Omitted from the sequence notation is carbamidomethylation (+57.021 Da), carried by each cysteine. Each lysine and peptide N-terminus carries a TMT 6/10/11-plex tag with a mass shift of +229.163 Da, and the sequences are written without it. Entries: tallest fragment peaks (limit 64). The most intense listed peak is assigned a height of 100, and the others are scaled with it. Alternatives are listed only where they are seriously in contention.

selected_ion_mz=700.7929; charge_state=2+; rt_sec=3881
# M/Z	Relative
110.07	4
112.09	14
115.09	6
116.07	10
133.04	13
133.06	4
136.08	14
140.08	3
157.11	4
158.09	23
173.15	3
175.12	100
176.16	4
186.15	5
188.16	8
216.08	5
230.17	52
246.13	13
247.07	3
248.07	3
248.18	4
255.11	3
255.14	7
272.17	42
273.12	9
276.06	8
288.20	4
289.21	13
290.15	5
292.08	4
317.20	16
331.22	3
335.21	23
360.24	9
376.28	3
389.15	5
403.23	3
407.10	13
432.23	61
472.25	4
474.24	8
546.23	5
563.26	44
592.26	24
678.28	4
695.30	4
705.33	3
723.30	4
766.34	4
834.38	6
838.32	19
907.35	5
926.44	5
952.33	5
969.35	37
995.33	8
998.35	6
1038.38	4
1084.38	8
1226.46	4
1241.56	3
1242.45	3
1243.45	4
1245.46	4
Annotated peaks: y1 (175.12); b2 (432.23); whole tag (230.17); y4 (563.26); y7 (969.35); b3 (592.26); y1-NH3 (158.09); b5 (838.32); b1 (317.20); imm R-NH3 (112.09); a1 (289.21); imm C(cam) (133.04); int N(+0.98)CM (407.10); y2-NH3 (273.12); int N(+0.98)C (276.06); y8 (1084.38); b6 (998.35); int DCL (389.15); y2 (290.15); y4-NH3 (546.23); y7-NH3 (952.33); a4 (695.30); b4 (723.30); int CM (292.08); b8 (1226.46); y5 (678.28); y1-H2O (157.11); int MD (247.07); int N(+0.98)C-CO (248.07); y3 (403.23)
Peptide matches: {"SN(+0.98)CMDCLDR": 0.99}
PTMs: deamidation on N2
Molecular formula: C50[13C]4H90N15[15N]O21S3
Calculated mass: 1399.5733 Da
Matched intensity: 68%
Cleavages seen: 8 of 8
Protein match: Phosphatidylinositol-3-phosphatase SAC1 (SACM1L, Q9NTJ5)
Precursor neutral mass: 1399.571 Da
Residues whose order the peaks leave open: none

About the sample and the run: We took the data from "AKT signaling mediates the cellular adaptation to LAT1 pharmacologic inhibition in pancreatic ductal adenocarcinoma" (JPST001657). Sampled organism(s): Homo sapiens. Proteins were subjected to digestion with trypsin. Acquisition was done on Q Exactive.